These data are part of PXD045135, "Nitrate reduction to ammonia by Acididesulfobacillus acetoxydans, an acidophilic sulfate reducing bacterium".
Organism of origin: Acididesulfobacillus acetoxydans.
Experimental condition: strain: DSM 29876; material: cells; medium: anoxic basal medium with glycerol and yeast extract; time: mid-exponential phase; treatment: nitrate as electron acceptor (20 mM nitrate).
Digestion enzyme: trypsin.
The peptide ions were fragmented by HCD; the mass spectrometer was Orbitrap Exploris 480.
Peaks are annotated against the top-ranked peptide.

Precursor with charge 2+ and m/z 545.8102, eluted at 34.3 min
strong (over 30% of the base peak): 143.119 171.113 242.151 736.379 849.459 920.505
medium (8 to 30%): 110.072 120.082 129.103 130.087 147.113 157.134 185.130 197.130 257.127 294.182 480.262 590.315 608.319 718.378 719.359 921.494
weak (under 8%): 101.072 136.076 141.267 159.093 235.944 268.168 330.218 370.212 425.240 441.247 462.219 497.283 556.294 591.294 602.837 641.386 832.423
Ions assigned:
147.113,y1
294.182,y2
480.262,y3
608.319,y4
736.379,y5
849.459,y6
425.240,y6 2+
920.505,y7
171.113,b2
242.151,b3
129.103,y1-H2O
130.087,y1-NH3
590.315,y4-H2O
591.294,y4-NH3
719.359,y5-NH3
143.119,a2
157.134,int. LA-CO
185.130,int. LA
257.127,int. QQ
370.212,int. LQQ
441.247,int. ALQQ
556.294,int. LQQW
101.072,imm Q
120.082,imm F
159.093,imm W
Rank 1: GLALQQWFK [99%]
Molecular formula: C53H79N13O12 | Monoisotopic mass: 1089.5971 Da | Mass error: +8.0 ppm | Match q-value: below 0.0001 | Protein: Lipoteichoic acid synthase-like (DEACI_0518, A0A8S0XAS1) | Position in protein: 240-248 | Observed mass: 1089.606 Da | Order taken from the database: G1-L2